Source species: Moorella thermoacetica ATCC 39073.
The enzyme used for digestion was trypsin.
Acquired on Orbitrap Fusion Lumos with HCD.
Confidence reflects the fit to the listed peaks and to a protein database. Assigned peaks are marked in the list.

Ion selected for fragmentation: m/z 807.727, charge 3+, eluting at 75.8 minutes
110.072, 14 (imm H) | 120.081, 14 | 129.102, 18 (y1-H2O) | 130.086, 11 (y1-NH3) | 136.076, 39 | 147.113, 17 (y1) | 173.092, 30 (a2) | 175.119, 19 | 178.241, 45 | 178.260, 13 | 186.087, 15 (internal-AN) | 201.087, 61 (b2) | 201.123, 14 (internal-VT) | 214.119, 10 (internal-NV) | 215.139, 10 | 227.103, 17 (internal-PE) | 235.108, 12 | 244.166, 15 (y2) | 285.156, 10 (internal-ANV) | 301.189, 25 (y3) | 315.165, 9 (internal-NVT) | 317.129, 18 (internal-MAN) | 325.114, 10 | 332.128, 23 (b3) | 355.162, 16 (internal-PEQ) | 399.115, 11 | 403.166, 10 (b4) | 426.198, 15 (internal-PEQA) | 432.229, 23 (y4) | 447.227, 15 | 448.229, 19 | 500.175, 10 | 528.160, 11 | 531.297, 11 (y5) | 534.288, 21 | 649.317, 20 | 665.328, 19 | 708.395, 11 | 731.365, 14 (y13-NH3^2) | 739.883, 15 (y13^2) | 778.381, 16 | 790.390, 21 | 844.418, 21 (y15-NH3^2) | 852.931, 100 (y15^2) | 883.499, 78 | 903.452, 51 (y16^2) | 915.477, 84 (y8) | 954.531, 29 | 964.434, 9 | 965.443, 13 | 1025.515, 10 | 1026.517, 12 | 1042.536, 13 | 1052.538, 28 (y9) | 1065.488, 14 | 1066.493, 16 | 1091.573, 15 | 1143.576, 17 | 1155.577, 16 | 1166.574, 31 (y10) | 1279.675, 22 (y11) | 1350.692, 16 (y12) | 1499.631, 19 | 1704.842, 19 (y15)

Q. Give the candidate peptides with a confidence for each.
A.
1. AEMANVTPEQALNHPTWVMGPK, firm, 99%

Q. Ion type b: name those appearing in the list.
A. b2, b3 and b4.